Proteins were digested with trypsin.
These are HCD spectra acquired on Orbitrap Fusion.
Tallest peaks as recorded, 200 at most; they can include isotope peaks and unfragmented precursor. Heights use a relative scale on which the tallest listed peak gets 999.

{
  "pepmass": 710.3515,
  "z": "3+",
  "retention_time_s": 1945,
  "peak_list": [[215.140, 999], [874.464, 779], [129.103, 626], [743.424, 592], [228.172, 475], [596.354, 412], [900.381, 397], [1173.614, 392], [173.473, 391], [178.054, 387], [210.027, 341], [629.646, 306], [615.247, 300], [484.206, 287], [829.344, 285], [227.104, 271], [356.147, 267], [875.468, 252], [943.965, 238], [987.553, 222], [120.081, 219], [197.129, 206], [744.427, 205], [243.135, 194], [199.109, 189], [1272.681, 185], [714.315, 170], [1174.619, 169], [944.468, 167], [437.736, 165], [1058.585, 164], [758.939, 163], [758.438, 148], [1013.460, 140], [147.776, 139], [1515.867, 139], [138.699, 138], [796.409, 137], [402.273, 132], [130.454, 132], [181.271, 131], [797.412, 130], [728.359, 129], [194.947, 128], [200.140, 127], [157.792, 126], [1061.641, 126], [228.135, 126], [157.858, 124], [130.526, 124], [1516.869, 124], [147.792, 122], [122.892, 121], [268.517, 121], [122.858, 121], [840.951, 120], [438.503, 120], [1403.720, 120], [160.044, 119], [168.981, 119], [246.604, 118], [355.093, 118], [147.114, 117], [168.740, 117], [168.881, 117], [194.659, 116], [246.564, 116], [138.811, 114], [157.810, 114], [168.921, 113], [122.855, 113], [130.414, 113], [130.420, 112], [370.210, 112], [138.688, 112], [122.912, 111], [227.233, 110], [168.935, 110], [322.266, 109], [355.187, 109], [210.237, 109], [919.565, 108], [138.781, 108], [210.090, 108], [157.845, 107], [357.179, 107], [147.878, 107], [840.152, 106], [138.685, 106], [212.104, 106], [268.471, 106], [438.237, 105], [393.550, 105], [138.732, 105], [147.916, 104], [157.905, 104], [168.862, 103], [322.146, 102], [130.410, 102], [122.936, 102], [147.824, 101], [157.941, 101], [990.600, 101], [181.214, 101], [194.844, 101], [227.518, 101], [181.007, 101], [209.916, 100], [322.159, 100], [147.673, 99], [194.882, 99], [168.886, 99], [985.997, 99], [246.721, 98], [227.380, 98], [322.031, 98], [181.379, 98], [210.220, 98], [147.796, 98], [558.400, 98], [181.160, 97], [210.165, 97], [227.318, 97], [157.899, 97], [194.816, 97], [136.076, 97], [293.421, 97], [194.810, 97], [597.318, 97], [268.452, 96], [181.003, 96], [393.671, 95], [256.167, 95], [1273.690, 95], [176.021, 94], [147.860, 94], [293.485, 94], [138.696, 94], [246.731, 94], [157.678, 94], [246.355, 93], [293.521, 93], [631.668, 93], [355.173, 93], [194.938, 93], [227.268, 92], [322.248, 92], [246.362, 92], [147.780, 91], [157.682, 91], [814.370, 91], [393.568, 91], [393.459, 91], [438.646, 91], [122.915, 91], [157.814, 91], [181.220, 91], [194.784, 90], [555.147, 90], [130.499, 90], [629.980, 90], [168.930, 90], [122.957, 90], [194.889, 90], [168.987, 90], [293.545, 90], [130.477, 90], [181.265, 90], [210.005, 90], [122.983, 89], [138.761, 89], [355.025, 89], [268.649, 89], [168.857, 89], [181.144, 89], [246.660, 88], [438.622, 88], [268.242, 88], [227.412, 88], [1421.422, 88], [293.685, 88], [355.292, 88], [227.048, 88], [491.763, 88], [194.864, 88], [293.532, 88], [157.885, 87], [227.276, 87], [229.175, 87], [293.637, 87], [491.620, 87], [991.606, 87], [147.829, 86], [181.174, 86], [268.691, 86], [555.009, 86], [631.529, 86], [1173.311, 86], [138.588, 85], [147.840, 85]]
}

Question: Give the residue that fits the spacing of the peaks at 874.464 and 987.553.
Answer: The match is leucine or isoleucine (L/I): gap 113.089, residue mass 113.084.

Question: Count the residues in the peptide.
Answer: 19 residues long.

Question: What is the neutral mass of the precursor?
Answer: 2128.033 Da, i.e. (m/z − 1.00728) × 3.

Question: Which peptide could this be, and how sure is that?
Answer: EIPEEQMVDAIMFGHAAIK
Chance of being right: 99%

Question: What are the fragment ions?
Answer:
120.081 → imm(F)
129.103 → y1-H2O
147.114 → y1
215.140 → a2
243.135 → b2
256.167 → AAI internal
356.147 → PEE internal
402.273 → y4
437.736 → y8++
438.237 → y8++ M+1
484.206 → PEEQ internal
596.354 → y6
615.247 → PEEQM internal
629.646 → y17+++
629.980 → y17+++ M+1
714.315 → PEEQMV internal
743.424 → y7
744.427 → y7 M+1
874.464 → y8
875.468 → y8 M+1
943.965 → y17++
944.468 → y17++ M+1
987.553 → y9
1058.585 → y10
1173.614 → y11
1174.619 → y11 M+1
1272.681 → y12
1273.690 → y12 M+1
1403.720 → y13